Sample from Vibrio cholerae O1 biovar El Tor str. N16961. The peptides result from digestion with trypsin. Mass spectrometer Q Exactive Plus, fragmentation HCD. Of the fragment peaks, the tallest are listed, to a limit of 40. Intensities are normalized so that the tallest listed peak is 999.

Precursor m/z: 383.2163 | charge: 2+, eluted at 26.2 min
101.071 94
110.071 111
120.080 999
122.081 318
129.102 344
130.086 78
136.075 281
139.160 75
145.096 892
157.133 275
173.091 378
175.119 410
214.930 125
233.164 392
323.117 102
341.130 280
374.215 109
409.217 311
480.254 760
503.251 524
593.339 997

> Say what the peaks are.
- y1, 175.12
- y3, 409.22
- y4, 480.25
- y5, 593.34
- b2, 173.09
- a2, 145.10
- imm Y, 136.08

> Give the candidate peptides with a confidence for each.
1. TALAAYR: confident, 99%

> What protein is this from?
ATP synthase subunit alpha (atpA, Q9KNH3), residues 395 to 401.